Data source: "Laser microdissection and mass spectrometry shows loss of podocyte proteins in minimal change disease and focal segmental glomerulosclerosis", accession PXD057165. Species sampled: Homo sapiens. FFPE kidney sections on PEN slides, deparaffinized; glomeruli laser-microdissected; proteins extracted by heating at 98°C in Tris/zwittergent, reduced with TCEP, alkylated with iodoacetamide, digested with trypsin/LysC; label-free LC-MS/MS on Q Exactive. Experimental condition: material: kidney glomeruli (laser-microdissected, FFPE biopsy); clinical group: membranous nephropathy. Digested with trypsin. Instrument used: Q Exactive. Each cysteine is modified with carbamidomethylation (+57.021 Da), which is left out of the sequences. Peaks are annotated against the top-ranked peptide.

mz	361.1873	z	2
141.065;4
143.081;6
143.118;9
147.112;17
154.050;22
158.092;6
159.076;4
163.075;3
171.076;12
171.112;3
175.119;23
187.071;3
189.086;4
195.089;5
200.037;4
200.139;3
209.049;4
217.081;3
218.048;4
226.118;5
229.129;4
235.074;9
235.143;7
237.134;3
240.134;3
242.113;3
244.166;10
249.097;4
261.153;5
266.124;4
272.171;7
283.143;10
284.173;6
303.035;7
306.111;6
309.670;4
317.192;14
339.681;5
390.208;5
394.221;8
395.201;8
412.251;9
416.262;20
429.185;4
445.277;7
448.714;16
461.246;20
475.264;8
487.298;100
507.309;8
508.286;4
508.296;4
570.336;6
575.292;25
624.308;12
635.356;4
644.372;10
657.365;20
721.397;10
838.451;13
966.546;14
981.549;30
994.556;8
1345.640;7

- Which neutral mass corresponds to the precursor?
  M = (m/z − 1.00728) × 2 = 720.360 Da.

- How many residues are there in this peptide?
  The peptide has 7 residues.

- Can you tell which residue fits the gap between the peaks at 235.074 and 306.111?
  Gap 71.037: alanine (A), residue mass 71.037.

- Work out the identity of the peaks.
  - y5, 487.298
- y1, 175.119
- y4, 416.262
- y3, 317.192
- b2-64, 171.076
- b2, 235.074
- y6-64, 570.336
- b3, 306.111
- y1-17, 158.092
- y2-17, 229.129
- b3-64, 242.113

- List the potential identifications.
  {"SM[+15.9949]AVAAR": "confident"}